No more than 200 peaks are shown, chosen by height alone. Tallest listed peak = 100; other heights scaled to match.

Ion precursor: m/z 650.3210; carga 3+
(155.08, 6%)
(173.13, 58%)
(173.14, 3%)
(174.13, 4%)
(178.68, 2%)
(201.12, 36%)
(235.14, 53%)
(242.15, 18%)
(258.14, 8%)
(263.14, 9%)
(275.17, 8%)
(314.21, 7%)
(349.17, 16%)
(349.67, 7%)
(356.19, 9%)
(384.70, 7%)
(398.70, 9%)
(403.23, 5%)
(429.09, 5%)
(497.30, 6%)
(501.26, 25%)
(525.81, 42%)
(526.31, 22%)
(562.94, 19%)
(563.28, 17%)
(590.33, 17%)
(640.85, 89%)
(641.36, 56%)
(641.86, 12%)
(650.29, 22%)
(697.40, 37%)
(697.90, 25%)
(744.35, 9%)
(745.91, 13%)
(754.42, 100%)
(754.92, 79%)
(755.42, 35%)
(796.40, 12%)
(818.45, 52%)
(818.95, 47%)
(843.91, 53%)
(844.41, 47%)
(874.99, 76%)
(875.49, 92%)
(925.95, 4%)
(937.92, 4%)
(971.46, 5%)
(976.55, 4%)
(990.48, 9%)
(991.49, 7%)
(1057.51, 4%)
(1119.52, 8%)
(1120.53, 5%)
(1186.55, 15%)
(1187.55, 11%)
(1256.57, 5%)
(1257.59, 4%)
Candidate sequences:
1. VYPGLYHEVFNEPEQK - strong, 90%
Molecular formula: C91H129N21O27
Error: +2.3 ppm
Share of listed intensity explained: 21%
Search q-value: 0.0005
From protein: Monoacylglycerol lipase (MSMEG_0220, A0QNZ7)
Protein positions: 251-266
Observed mass: 1947.941 Da
Fragment assignments: 235.14 = a2; 258.14 = y2-NH3; 263.14 = b2; 275.17 = y2; 501.26 = y4; 562.94 = y14+++; 563.28 = y14+++ isotope; 744.35 = y6; 843.91 = y14++; 844.41 = y14++ isotope; 990.48 = y8; 991.49 = y8 isotope; 1119.52 = y9; 1120.53 = y9 isotope; 1256.57 = y10

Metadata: Biological source: Mycolicibacterium smegmatis. Experimental condition: material: cells; genotype: CarD-FLAG; treatment: anhydrotetracycline induction; dose: 1 ng/mL anhydrotetracycline; time: stationary phase (24 h); medium: Middlebrook 7H9 with 0.2% glycerol and 0.05% Tween 80; extract: anti-FLAG immunoprecipitation eluate. Proteins were digested with trypsin. The measurements used Orbitrap Fusion Lumos as the mass spectrometer and HCD for fragmentation.